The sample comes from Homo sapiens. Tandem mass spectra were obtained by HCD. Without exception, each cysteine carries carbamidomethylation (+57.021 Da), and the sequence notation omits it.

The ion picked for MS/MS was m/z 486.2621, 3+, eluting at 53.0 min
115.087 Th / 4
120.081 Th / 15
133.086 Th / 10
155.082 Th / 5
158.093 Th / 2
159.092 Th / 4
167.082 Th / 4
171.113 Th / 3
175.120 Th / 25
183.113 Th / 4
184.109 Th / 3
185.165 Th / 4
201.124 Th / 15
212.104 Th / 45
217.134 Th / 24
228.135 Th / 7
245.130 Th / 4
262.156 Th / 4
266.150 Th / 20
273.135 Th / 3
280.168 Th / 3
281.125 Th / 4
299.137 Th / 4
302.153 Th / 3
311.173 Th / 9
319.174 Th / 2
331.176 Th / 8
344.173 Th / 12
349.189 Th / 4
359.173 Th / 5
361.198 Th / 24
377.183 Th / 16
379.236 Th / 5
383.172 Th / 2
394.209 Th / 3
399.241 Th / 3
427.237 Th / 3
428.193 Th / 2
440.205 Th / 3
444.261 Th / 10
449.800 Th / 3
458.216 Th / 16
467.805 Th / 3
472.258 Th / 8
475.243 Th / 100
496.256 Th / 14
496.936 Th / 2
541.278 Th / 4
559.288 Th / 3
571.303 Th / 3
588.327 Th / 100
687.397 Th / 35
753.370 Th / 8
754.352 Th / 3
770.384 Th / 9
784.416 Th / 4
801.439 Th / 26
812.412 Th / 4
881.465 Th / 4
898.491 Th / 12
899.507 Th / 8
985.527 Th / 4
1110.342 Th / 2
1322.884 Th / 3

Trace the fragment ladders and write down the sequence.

Given a precursor m/z of 486.2621 and a charge of 3+, the neutral mass equals 1455.764 Da.

Stepping through the y ions from the C-terminus, beginning from water plus a proton (19.018):
y1 175.120: +156.102 = R
y2 361.198: +186.078 = W
y3 475.243: +114.045 = N
y4 588.327: +113.084 = L/I
y5 687.397: +99.070 = V
y6 801.439: +114.042 = N
y7 898.491: +97.052 = P
y8 985.527: +87.036 = S
What remains between the final y ion and the whole peptide (MH+)? 471.24 = an unresolved gap

Stepping through the b ions from the N-terminus, beginning from a proton (1.007):
b2 171.113: +170.106 = a gap consistent with A + V, or G + L/I
b3 228.135: +57.022 = G
b5 472.258: +244.123 = a gap consistent with F + P, or L/I + M
b6 559.288: +87.030 = S
b8 770.384: +211.096 = a gap consistent with N + P

Result: [170.106]G[244.123]SPNVLNWR, incomplete where a mass is shown. L is written for L/I.

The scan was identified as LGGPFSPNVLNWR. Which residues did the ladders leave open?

170.106 Da is LG, whose residues add up to 170.106.
244.123 Da is PF, whose residues add up to 244.121.
Calculated mass 1455.762 Da; observed 1455.764 Da.

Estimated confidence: 0.99
What each peak is: 120.08 = imm F, 155.08 = int(GP), 158.09 = y1-NH3, 159.09 = imm W, 171.11 = b2, 175.12 = y1, 184.11 = int(PN-CO), 212.10 = int(PN), 217.13 = int(PF-CO), 228.14 = b3, 245.13 = int(PF), 281.13 = int(SPN-H2O), 299.14 = int(SPN), 302.15 = int(GPF), 311.17 = int(PNV), 344.17 = y2-NH3, 359.17 = int(GGPF), 361.20 = y2, 444.26 = a5, 458.22 = y3-NH3, 472.26 = b5, 475.24 = y3, 541.28 = b6-H2O, 559.29 = b6, 571.30 = y4-NH3, 588.33 = y4, 687.40 = y5, 770.38 = b8, 784.42 = y6-NH3, 801.44 = y6, 881.47 = y7-NH3, 898.49 = y7, 985.53 = y8